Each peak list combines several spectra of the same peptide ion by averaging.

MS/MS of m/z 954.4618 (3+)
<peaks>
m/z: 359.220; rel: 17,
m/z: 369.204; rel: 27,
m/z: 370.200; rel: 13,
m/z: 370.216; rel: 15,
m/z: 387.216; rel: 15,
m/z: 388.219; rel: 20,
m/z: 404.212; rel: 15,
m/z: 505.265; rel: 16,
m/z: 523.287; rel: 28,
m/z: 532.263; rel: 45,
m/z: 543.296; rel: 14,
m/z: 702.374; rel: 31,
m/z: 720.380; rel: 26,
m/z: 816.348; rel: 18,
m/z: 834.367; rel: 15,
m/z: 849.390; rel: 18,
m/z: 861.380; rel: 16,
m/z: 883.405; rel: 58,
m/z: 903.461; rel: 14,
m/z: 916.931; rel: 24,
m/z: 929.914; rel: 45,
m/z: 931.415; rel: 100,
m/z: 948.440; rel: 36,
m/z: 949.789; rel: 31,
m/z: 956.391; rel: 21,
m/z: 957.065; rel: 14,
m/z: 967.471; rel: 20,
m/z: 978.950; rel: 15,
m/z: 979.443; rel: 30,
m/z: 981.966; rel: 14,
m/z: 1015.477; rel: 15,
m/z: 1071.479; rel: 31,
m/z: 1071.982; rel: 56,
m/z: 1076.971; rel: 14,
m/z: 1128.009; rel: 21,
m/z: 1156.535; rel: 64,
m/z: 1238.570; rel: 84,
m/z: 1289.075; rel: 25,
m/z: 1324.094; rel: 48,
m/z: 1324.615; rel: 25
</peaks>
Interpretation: TLATYGINAVC(cam)THLGC(cam)VVPW(ox)NGAENK
Confidence: 0.90
Next best: none found
Calculated mass: 2860.3636 Da
Matched intensity: 57%
Bond coverage: 9 of 25
Peak assignments: y8 931.415; y21 2+ 1156.535; y19 2+ isotope 1071.982; y24 2+ 1324.094; b5-H2O 532.263; precursor-H2O 3+ 948.440; b7-H2O 702.374; y19 2+ 1071.479; y17 2+ isotope 979.443; b4-H2O 369.204; b7 720.380; y24 2+ isotope 1324.615; y20 2+ 1128.009; y15 2+ 849.390; y7-H2O 816.348; a4 359.220; b4 387.216; y7 834.367; y17 2+ 978.950; b4-H2O isotope 370.200

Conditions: Species sampled: Zea mays. Precursors were fragmented using CID.